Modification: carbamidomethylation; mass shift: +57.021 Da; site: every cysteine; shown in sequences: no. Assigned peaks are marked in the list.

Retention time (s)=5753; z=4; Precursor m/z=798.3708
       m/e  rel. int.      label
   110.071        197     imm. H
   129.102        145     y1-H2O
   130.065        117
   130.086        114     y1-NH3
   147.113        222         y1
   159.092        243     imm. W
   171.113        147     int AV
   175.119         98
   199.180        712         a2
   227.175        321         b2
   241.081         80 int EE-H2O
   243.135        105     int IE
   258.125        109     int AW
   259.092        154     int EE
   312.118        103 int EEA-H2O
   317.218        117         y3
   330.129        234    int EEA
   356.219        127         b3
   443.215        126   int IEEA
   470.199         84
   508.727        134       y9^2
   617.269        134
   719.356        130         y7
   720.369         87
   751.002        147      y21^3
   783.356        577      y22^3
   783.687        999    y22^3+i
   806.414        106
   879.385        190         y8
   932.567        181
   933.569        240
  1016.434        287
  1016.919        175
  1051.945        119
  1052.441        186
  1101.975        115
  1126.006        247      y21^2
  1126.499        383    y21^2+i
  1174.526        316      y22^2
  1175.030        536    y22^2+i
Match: LIEEAWTPPAEGEHSLEGEVHCSAEDAVK
Estimated probability: 0.90
Mods: only the fixed ones
Elemental formula: C137H208N36O50S
Error: -0.6 ppm
Intensity explained: 78%
Backbone bonds with an ion: 9 of 28
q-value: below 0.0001
Organism: Mus musculus
Neutral mass: 3189.454 Da
Stretches of unproven order: E4-T7, P9-V20, S23-D26, A27-V28

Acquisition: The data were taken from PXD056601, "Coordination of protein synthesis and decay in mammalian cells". Species sampled: Mus musculus. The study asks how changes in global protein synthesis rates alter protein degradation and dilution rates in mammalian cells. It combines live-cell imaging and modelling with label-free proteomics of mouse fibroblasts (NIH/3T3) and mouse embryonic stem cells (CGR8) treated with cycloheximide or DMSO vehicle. The digesting enzyme was trypsin. Data were collected with HCD fragmentation on Orbitrap Exploris 480.